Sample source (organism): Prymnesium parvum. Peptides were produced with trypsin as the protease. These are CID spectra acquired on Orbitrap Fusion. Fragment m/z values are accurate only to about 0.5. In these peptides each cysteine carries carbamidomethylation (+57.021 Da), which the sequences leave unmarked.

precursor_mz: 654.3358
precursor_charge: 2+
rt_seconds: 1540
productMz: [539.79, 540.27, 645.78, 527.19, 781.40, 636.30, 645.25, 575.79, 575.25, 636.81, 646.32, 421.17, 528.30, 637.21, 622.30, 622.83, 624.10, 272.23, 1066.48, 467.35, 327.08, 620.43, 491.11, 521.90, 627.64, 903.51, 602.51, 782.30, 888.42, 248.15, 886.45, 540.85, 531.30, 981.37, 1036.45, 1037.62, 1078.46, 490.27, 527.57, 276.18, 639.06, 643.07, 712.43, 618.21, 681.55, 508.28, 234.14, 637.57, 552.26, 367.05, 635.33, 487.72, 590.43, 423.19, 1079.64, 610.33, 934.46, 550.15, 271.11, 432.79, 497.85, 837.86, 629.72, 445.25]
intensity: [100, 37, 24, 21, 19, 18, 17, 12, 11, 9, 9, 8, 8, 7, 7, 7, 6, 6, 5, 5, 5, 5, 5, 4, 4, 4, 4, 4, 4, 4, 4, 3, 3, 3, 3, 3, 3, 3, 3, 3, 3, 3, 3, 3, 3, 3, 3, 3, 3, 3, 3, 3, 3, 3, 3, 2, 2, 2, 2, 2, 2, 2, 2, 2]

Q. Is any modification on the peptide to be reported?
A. No, there is none to report.

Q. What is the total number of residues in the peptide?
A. 13 residues.

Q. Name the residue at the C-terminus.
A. Arginine, R.

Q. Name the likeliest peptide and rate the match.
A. SAAPPQTQPSAPR
How sure: confident, 99%
Close rivals: none

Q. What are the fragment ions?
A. y2 at 272.23 | y5 at 527.19 | y9 at 981.37 | y10 at 1078.46 | y10 2+ at 539.79 | y11 2+ at 575.79 | b4 at 327.08 | b6 at 552.26 | b8 at 781.40 | b11 at 1036.45 | b7-H2O at 635.33 | b7-NH3 at 636.30 | p-H2O 2+ at 645.25 | b8 M+1 at 782.30 | y10 M+1 at 1079.64

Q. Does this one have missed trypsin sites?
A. None.